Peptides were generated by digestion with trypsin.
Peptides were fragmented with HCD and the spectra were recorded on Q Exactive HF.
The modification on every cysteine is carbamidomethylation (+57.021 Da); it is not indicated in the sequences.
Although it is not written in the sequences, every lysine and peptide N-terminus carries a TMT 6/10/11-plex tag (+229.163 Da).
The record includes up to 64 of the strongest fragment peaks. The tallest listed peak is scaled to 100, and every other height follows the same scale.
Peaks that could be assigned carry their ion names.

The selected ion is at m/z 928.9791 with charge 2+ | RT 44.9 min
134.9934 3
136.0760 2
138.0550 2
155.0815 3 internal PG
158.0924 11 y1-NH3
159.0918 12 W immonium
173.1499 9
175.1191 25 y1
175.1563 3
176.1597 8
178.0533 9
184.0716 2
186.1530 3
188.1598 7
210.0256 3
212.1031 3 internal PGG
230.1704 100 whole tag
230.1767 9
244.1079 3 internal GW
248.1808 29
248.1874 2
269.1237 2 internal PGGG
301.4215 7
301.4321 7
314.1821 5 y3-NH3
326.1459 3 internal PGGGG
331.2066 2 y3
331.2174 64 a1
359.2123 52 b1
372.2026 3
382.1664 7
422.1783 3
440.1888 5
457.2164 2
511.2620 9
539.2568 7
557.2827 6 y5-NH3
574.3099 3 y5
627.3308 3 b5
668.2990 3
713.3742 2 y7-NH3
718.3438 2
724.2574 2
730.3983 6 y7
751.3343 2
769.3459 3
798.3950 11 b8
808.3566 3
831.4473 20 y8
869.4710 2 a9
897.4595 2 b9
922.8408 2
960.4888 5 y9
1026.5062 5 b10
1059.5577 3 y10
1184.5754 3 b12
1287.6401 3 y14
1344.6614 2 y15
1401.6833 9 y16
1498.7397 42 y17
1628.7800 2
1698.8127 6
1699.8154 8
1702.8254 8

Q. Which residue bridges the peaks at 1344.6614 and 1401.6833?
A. Delta = 57.0219; match: glycine (G) (residue mass 57.0215).

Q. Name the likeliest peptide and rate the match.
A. EPGGGGGGVETGVGWGVR
P(correct): 99%

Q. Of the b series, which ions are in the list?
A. b1, b5, b8, b9, b10 and b12.

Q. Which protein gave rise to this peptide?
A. MKIAA1232 protein (Dlg3, Q80TH1), residues 92 to 109.

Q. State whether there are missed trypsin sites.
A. None were missed.

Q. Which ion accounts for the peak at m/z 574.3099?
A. For m/z 574.3099, the assignment is y5: the last 5 residues (GWGVR), charge 1+.